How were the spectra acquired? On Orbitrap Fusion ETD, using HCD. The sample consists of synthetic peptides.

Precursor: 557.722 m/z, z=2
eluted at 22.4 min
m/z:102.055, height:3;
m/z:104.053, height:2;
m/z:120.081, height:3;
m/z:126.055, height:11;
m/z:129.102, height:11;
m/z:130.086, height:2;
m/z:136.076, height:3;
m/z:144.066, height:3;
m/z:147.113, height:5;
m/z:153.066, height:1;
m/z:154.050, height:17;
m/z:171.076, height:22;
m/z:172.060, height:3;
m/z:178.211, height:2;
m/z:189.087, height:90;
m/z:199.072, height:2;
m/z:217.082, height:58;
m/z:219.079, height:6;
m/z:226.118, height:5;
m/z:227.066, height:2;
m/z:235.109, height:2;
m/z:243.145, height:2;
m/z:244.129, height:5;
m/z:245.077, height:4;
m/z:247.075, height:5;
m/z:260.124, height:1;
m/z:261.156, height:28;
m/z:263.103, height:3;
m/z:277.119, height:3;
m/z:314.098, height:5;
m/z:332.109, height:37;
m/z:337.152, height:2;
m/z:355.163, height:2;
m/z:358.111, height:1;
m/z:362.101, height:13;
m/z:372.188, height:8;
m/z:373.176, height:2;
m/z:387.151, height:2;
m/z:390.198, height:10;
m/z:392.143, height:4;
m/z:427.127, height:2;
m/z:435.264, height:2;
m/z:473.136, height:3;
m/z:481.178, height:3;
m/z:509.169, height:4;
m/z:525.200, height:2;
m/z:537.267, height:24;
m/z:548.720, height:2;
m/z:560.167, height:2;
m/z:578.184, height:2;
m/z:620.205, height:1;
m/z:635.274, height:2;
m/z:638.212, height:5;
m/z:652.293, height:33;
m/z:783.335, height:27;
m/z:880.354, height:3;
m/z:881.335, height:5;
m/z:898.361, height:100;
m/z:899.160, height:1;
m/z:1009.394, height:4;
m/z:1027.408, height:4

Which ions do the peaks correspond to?
147.113 y1, 261.156 y2, 390.198 y3, 537.267 y4, 652.293 y5, 783.335 y6, 898.361 y7, 1027.408 y8, 217.082 b2, 332.109 b3, 129.102 y1-18, 130.086 y1-17, 243.145 y2-18, 244.129 y2-17, 372.188 y3-18, 373.176 y3-17, 635.274 y5-17, 880.354 y7-18, 881.335 y7-17, 1009.394 y8-18, 199.072 b2-18, 314.098 b3-18, 560.167 b5-18, 189.087 a2, 548.720 precursor-18(2+), 219.079 internal DM-28, 227.066 internal ED-18, 235.109 internal DF-28, 245.077 internal ED, 247.075 internal DM, 263.103 internal DF, 277.119 internal FE, 362.101 internal DMD, 392.143 internal DFE, 509.169 internal DMDF, 102.055 imm E, 104.053 imm M, 120.081 imm F

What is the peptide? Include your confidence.
SEDMDFENK [near certain, 99%]

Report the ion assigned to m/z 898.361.
The peak at m/z 898.361 belongs to y7, i.e. the last 7 residues (DMDFENK), charge 1+.

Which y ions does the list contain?
y1, y2, y3, y4, y5, y6, y7 and y8.

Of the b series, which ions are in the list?
b2 and b3.

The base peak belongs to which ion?
The signal at m/z 898.361 is annotated y7: the last 7 residues (DMDFENK), charge 1+.